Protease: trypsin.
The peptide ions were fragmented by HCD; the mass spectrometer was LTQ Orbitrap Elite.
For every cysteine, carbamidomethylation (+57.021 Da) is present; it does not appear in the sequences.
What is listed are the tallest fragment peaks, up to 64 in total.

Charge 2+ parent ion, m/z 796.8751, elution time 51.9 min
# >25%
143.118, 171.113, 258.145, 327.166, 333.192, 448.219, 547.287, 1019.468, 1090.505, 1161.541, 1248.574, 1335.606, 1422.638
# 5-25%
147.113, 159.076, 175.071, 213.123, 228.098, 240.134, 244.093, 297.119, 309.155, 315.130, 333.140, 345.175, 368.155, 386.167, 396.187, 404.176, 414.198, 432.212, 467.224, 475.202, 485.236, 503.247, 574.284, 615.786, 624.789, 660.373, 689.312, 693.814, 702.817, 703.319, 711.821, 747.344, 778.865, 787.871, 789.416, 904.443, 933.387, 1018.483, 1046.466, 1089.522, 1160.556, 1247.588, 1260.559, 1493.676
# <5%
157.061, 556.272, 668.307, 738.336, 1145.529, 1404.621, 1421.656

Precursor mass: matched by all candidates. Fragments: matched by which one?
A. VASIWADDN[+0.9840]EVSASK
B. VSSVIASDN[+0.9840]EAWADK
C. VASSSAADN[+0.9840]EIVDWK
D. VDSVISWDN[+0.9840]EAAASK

Best fit: C
Per candidate, the matched b and y ions number 9 for A, 5 for B, 29 for C and 3 for D.

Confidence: 99%
Fragment annotation: 147.113 -> y1 +K | 333.192 -> y2 +W | 448.219 -> y3 +D | 547.287 -> y4 +V | 660.373 -> y5 +I | 789.416 -> y6 +E | 904.443 -> y7 +N[+0.9840] | 1019.468 -> y8 +D | 1090.505 -> y9 +A | 1161.541 -> y10 +A | 1248.574 -> y11 +S | 624.789 -> y11++ | 1335.606 -> y12 +S | 668.307 -> y12++ | 1422.638 -> y13 +S | 711.821 -> y13++ | 1493.676 -> y14 +A | 747.344 -> y14++ | 171.113 -> b2 +VA | 258.145 -> b3 +S | 345.175 -> b4 +S | 432.212 -> b5 +S | 503.247 -> b6 +A | 574.284 -> b7 +A | 689.312 -> b8 +D | 933.387 -> b10 +N[+0.9840]E | 1046.466 -> b11 +I | 1145.529 -> b12 +V | 1260.559 -> b13 +D | 615.786 -> y11-H2O++ | 1404.621 -> y13-H2O | 702.817 -> y13-H2O++ | 738.336 -> y14-H2O++ | 240.134 -> b3-H2O | 327.166 -> b4-H2O | 414.198 -> b5-H2O | 485.236 -> b6-H2O | 556.272 -> b7-H2O | 143.118 -> a2 | 787.871 -> precursor-H2O++ | 157.061 -> internal-SS-H2O | 159.076 -> internal-AS | 175.071 -> internal-SS | 333.140 -> internal-ASSS | 703.319 -> y13-H2O++ iso1